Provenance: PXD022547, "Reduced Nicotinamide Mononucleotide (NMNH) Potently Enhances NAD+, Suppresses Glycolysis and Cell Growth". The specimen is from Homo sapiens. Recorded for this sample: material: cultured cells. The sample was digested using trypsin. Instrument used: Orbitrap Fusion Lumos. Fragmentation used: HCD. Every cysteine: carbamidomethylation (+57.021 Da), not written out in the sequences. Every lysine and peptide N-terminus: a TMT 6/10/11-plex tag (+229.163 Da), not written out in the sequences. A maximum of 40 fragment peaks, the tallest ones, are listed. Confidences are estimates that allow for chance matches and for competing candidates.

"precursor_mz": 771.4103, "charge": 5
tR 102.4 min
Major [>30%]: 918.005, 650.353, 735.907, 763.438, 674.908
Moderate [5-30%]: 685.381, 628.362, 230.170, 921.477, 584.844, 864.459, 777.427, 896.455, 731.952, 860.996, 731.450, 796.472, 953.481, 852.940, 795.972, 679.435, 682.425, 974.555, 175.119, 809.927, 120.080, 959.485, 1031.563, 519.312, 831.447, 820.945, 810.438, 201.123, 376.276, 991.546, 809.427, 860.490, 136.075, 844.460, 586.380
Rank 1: AFAMIIDKLEEDINSSM(+15.99)TNSTAASRPPVTLR - 99%
Modified residues: oxidation on M17 | Monoisotopic mass: 3852.0167 Da | Mass error: -0.4 ppm | Bonds covered: 19 of 30 | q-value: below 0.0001 | Source protein: Poly(rC)-binding protein 1 (PCBP1, Q15365) | Position in protein: 71-101 | Measured neutral mass: 3852.015 Da
Assigned peaks: 918.005 = b12 2+ | 650.353 = b4 | 735.907 = y14 2+ | 763.438 = b5 | 674.908 = b8 2+ | 685.381 = y13 2+ | 628.362 = y12 2+ | 230.170 = tag ion | 921.477 = y18-CH4SO 2+ | 584.844 = y11 2+ | 864.459 = y17-CH4SO 2+ | 777.427 = y15-CH4SO 2+ | 896.455 = y17 2+ | 731.952 = b9 2+ 13C | 860.996 = b11 2+ 13C | 731.450 = b9 2+ | 796.472 = b10 2+ 13C | 953.481 = y18 2+ | 852.940 = y16 2+ | 795.972 = b10 2+ | 682.425 = y6 | 974.555 = b13 2+ | 175.119 = y1 | 809.927 = y15 2+ 13C | 120.080 = imm(F) | 1031.563 = b14 2+ | 519.312 = b3 | 820.945 = y16-CH4SO 2+ | 201.123 = VT internal | 991.546 = b7 | 809.427 = y15 2+ | 860.490 = b11 2+ | 586.380 = IDK internal